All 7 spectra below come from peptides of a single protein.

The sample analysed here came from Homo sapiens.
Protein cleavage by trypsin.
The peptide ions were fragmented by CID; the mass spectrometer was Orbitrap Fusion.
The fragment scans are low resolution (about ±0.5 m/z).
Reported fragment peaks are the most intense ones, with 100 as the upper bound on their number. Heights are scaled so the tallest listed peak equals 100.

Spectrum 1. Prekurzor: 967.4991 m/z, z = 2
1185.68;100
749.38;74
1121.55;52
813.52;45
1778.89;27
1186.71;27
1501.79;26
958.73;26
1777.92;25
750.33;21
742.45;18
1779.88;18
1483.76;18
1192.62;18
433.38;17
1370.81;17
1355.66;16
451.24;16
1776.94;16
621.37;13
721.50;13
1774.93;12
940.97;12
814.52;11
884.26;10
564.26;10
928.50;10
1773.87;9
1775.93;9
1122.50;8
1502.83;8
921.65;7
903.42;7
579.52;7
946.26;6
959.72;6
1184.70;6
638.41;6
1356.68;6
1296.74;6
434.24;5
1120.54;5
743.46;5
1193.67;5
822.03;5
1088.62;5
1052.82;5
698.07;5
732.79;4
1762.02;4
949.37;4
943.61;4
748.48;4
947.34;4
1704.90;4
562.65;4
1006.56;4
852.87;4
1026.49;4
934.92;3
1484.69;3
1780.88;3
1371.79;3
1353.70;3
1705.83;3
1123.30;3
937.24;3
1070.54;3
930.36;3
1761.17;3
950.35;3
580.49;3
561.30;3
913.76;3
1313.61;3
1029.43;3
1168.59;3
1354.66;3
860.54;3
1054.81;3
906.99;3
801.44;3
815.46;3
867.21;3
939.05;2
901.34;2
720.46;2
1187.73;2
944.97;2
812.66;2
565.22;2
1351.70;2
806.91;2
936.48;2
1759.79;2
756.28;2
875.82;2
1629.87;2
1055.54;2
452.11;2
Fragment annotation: [(451.24, "y1+"), (579.52, "y2+"), (742.45, "y3+"), (813.52, "y4+"), (928.50, "y5+"), (1088.62, "y6+"), (1185.68, "y7+"), (1313.61, "y8+"), (1370.81, "y9+"), (1501.79, "y10+"), (564.26, "b2+"), (621.37, "b3+"), (749.38, "b4+"), (1006.56, "b6+"), (1121.55, "b7+"), (1192.62, "b8+"), (1355.66, "b9+"), (1483.76, "b10+"), (1070.54, "y6-H2O+"), (1168.59, "y7-NH3+"), (1296.74, "y8-NH3+"), (1353.70, "y9-NH3+"), (721.50, "a4+"), (433.38, "b1+ or y1-H2O+"), (958.73, "p-H2O++"), (452.11, "y1+ 13C"), (565.22, "b2+ 13C"), (580.49, "y2+ 13C"), (743.46, "y3+ 13C"), (750.33, "b4+ 13C"), (814.52, "y4+ 13C"), (1122.50, "b7+ 13C"), (1186.71, "y7+ 13C"), (1193.67, "b8+ 13C"), (1354.66, "y9-NH3+ 13C"), (1356.68, "b9+ 13C"), (1371.79, "y9+ 13C"), (1502.83, "y10+ 13C")]
Peptide: (tmtpro)-QMGQPC(cam)DAYQK(tmtpro) 0.99

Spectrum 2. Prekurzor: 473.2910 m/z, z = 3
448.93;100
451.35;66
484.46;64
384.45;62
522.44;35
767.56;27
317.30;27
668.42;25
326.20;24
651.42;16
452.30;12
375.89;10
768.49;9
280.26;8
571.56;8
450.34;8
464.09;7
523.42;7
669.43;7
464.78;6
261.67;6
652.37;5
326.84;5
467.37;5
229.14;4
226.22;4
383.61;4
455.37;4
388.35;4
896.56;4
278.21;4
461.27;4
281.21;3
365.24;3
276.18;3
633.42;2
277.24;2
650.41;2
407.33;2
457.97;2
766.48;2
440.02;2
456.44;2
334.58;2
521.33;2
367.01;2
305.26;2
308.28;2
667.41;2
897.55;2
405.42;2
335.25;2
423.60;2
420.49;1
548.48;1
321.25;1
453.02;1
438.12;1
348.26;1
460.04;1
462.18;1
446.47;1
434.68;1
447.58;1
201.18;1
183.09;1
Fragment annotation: [(451.35, "y1+"), (226.22, "y1++"), (522.44, "y2+"), (261.67, "y2++"), (651.42, "y3+"), (326.20, "y3++"), (375.89, "y4++"), (668.42, "b3+"), (767.56, "b4+"), (384.45, "b4++"), (896.56, "b5+"), (448.93, "b5++"), (484.46, "b6++"), (633.42, "y3-H2O+"), (650.41, "b3-H2O+"), (452.30, "y1+ 13C"), (523.42, "y2+ 13C"), (652.37, "y3+ 13C"), (669.43, "b3+ 13C"), (768.49, "b4+ 13C"), (897.55, "b5+ 13C")]
Peptide: (tmtpro)-YSLVEAK(tmtpro) 0.95

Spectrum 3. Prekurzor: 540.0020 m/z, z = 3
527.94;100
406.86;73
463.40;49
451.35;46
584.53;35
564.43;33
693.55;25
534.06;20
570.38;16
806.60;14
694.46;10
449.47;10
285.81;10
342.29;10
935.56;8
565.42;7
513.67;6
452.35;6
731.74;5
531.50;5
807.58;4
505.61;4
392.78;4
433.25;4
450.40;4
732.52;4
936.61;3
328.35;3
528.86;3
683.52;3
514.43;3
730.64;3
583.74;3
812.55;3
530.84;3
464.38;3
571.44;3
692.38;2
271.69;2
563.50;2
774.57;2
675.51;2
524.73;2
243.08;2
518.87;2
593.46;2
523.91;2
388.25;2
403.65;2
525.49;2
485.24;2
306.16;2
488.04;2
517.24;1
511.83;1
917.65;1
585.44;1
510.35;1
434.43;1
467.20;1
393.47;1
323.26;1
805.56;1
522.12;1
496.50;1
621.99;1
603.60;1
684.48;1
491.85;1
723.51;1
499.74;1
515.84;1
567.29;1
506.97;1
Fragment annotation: [(451.35, "y1+"), (564.43, "y2+"), (693.55, "y3+"), (806.60, "y4+"), (935.56, "y5+"), (433.25, "b1+"), (570.38, "b2+"), (285.81, "b2++"), (683.52, "b3+"), (342.29, "b3++"), (812.55, "b4+"), (406.86, "b4++"), (463.40, "b5++"), (527.94, "b6++"), (584.53, "b7++"), (675.51, "y3-H2O+"), (534.06, "p-H2O+++"), (434.43, "b1+ 13C"), (452.35, "y1+ 13C"), (565.42, "y2+ 13C"), (571.44, "b2+ 13C"), (684.48, "b3+ 13C"), (694.46, "y3+ 13C"), (807.58, "y4+ 13C"), (936.61, "y5+ 13C")]
Peptide: (tmtpro)-QHLEIELK(tmtpro) 0.99

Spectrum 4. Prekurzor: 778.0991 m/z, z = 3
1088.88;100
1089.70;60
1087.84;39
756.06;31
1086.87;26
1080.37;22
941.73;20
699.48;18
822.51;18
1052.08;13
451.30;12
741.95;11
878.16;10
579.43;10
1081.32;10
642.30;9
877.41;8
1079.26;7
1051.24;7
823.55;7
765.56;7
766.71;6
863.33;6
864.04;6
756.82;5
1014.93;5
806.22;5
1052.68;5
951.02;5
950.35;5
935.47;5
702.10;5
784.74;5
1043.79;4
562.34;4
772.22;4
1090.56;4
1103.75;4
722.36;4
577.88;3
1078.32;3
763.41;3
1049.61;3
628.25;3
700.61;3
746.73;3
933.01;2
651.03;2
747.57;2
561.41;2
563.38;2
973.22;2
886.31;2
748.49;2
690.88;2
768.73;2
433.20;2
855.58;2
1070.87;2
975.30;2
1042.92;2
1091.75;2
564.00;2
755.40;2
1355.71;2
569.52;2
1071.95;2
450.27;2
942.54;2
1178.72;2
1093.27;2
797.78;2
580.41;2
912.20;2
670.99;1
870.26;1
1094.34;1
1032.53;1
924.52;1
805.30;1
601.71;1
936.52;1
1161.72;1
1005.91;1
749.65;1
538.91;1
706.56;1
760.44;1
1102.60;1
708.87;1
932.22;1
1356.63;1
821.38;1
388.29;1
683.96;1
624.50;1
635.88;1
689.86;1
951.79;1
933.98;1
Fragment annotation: [(451.30, "y1+"), (579.43, "y2+"), (765.56, "y3+"), (822.51, "y4+"), (935.47, "y5+"), (1049.61, "y6+"), (806.22, "y8++"), (722.36, "b3+"), (577.88, "b4++"), (642.30, "b5++"), (699.48, "b6++"), (756.06, "b7++"), (784.74, "b8++"), (877.41, "b9++"), (561.41, "y2-H2O+"), (562.34, "y2-NH3+"), (941.73, "b10++ or y10-H2O++"), (563.38, "y2-NH3+ 13C"), (580.41, "y2+ 13C"), (823.55, "y4+ 13C"), (936.52, "y5+ 13C")]
Peptide: (tmtpro)-QC(cam)EK(tmtpro)ENLGWQK(tmtpro) 0.99

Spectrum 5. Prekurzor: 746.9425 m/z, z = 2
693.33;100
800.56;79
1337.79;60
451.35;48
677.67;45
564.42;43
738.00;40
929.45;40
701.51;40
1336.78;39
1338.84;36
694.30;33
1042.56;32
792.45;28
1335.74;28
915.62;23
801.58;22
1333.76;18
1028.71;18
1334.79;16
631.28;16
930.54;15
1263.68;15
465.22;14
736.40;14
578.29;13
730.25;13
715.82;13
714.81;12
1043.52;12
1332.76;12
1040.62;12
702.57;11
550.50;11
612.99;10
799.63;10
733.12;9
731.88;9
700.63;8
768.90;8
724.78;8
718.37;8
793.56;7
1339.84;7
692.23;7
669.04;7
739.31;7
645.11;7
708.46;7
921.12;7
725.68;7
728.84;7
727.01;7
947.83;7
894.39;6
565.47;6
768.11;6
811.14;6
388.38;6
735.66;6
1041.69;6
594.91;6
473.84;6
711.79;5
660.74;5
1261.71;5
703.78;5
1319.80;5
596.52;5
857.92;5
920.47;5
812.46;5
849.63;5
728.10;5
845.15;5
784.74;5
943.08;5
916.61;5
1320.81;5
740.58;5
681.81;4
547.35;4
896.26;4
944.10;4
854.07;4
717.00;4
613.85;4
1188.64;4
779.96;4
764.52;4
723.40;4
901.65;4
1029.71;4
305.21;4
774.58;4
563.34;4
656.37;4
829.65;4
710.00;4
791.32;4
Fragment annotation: [(451.35, "y1+"), (564.42, "y2+"), (701.51, "y3+"), (800.56, "y4+"), (915.62, "y5+"), (1028.71, "y6+"), (465.22, "b1+"), (578.29, "b2+"), (693.33, "b3+"), (792.45, "b4+"), (929.45, "b5+"), (1042.56, "b6+"), (550.50, "a2+"), (738.00, "p-H2O++"), (565.47, "y2+ 13C"), (694.30, "b3+ 13C"), (702.57, "y3+ 13C"), (793.56, "b4+ 13C"), (801.58, "y4+ 13C"), (916.61, "y5+ 13C"), (930.54, "b5+ 13C"), (1029.71, "y6+ 13C"), (1043.52, "b6+ 13C")]
Peptide: (tmtpro)-C(cam)IDVHLK(tmtpro) 0.98

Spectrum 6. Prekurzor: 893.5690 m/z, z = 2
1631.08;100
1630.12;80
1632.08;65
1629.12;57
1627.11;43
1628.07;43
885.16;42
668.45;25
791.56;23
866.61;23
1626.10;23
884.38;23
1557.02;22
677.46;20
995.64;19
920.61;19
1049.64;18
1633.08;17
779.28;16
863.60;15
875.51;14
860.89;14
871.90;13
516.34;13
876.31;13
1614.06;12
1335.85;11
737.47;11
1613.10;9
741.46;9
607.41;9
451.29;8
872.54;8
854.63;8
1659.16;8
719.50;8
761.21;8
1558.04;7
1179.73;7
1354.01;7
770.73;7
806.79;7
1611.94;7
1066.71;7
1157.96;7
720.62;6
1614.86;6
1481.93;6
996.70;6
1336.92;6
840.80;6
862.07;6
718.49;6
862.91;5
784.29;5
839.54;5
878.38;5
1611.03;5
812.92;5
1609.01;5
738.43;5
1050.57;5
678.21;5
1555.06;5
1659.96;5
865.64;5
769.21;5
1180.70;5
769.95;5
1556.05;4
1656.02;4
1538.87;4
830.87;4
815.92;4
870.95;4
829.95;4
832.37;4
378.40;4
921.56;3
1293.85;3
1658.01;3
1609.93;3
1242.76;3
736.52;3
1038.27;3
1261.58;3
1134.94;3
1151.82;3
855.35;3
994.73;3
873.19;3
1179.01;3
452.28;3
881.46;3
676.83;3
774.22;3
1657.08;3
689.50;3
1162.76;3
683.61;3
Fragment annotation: [(451.29, "y1+"), (607.41, "y2+"), (791.56, "y4+"), (920.61, "y5+"), (1049.64, "y6+"), (737.47, "b1+"), (866.61, "b2+"), (995.64, "b3+"), (1066.71, "b4+"), (1179.73, "b5+"), (1335.85, "b6+"), (668.45, "b6++"), (516.34, "y6-H2O++"), (1162.76, "b5-NH3+"), (884.38, "p-H2O++"), (452.28, "y1+ 13C"), (738.43, "b1+ 13C"), (921.56, "y5+ 13C"), (996.70, "b3+ 13C"), (1050.57, "y6+ 13C"), (1180.70, "b5+ 13C"), (1336.92, "b6+ 13C")]
Peptide: (tmtpro)-K(tmtpro)EEAIRK(tmtpro) 0.98

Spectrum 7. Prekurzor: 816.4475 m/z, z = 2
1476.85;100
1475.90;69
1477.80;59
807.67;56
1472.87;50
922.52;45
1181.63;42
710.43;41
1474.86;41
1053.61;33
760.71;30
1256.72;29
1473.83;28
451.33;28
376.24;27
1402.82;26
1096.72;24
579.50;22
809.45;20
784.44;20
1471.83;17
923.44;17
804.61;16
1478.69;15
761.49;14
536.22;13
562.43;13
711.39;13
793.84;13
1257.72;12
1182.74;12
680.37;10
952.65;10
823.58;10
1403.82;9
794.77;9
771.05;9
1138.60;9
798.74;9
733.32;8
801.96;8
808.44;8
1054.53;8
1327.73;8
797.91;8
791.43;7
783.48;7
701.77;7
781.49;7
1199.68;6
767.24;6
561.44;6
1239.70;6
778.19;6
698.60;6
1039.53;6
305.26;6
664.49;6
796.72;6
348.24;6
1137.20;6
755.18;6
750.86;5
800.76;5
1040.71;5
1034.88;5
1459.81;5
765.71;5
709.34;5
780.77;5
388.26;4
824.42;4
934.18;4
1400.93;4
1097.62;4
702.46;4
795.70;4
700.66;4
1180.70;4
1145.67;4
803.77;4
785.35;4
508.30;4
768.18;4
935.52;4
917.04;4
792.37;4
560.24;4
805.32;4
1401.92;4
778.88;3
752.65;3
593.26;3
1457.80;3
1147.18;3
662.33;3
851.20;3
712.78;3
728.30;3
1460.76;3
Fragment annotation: [(451.33, "y1+"), (579.50, "y2+"), (710.43, "y3+"), (823.58, "y4+"), (952.65, "y5+"), (1096.72, "y7+"), (1256.72, "y8+"), (376.24, "b1+"), (536.22, "b2+"), (680.37, "b4+"), (809.45, "b5+"), (922.52, "b6+"), (1053.61, "b7+"), (1181.63, "b8+"), (561.44, "y2-H2O+"), (562.43, "y2-NH3+"), (935.52, "y5-NH3+"), (1239.70, "y8-NH3+"), (662.33, "b4-H2O+"), (791.43, "b5-H2O+"), (348.24, "a1+"), (508.30, "a2+"), (781.49, "a5+"), (807.67, "p-H2O++"), (711.39, "y3+ 13C"), (792.37, "b5-H2O+ 13C"), (824.42, "y4+ 13C"), (923.44, "b6+ 13C"), (1054.53, "b7+ 13C"), (1097.62, "y7+ 13C"), (1182.74, "b8+ 13C"), (1257.72, "y8+ 13C")]
Peptide: (tmtpro)-AC(cam)GSEIMQK(tmtpro) 0.99

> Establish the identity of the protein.
Desmoplakin (DSP, P15924).